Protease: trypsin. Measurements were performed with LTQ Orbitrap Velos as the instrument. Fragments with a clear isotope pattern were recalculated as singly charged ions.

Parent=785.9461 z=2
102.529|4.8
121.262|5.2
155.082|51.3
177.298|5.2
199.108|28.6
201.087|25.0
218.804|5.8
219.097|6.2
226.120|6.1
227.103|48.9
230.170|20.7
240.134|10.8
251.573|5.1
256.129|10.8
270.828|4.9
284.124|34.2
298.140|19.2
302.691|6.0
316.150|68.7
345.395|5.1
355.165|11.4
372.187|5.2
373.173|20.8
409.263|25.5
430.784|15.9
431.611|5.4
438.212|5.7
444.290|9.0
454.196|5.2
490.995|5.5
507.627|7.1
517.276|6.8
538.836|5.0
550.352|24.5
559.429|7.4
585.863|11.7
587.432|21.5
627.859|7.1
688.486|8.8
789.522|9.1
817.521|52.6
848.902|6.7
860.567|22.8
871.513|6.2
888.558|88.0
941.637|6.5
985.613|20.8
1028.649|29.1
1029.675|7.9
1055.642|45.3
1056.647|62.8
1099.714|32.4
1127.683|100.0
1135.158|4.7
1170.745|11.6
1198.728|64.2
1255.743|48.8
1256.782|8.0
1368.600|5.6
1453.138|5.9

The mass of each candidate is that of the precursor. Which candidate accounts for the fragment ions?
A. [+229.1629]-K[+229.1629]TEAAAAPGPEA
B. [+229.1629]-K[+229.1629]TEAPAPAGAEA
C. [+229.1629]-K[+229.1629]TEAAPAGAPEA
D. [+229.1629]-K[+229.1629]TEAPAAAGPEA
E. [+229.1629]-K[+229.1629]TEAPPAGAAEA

It is D, [+229.1629]-K[+229.1629]TEAPAAAGPEA. A count of matched b and y ions gives 9 for A, 7 for B, 9 for C, 12 for D and 6 for E.

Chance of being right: 99%
Assigned peaks: y2 at 219.097, y3 at 316.150, y4 at 373.173, b1 at 587.432, b2 at 688.486, b3 at 817.521, b4 at 888.558, b5 at 985.613, b6 at 1056.647, b7 at 1127.683, b8 at 1198.728, b9 at 1255.743, y2-H2O at 201.087, y3-H2O at 298.140, y4-H2O at 355.165, a1 at 559.429, a3 at 789.522, a4 at 860.567, a6 at 1028.649, int(GP) at 155.082, int(PE-CO) at 199.108, int(AGP) at 226.120, int(PE) at 227.103, int(APA) at 240.134, int(GPE) at 284.124, cleaved tag at 230.170